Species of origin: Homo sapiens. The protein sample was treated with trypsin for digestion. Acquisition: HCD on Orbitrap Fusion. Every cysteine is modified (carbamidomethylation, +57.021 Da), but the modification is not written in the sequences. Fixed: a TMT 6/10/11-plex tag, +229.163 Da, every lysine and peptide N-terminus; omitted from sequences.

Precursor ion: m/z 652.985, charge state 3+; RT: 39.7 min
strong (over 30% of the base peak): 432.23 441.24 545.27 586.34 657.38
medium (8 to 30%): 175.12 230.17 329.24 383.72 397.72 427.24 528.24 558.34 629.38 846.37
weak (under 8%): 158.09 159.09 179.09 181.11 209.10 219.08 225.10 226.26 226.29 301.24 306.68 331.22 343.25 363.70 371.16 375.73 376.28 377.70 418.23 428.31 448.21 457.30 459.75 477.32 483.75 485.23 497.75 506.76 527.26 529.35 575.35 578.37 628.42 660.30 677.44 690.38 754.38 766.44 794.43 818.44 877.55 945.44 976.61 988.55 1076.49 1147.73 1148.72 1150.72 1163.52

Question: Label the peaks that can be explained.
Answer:
m/z 175.12: y1 +R
m/z 448.21: y4 +SGE
m/z 545.27: y5 +P
m/z 660.30: y6 +D
m/z 846.37: y7 +W
m/z 945.44: y8 +V
m/z 1076.49: y9 +M
m/z 1163.52: y10 +S
m/z 343.25: b1 +L
m/z 457.30: b3 +GG
m/z 586.34: b4 +E
m/z 657.38: b5 +A
m/z 794.43: b6 +H
m/z 397.72: b6 2+
m/z 441.24: b7 2+ +S
m/z 506.76: b8 2+ +M
m/z 158.09: y1-NH3
m/z 527.26: y5-H2O
m/z 528.24: y5-NH3
m/z 432.23: b7-H2O 2+
m/z 497.75: b8-H2O 2+
m/z 558.34: a4
m/z 629.38: a5
m/z 181.11: int(AH-CO)
m/z 209.10: int(AH)
m/z 219.08: int(SM)
m/z 225.10: int(HS)
m/z 371.16: int(PSGE)
m/z 159.09: Imm-W
m/z 230.17: whole tag

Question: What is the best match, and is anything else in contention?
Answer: {"LGGEAHSMVWDPSGER": 0.99}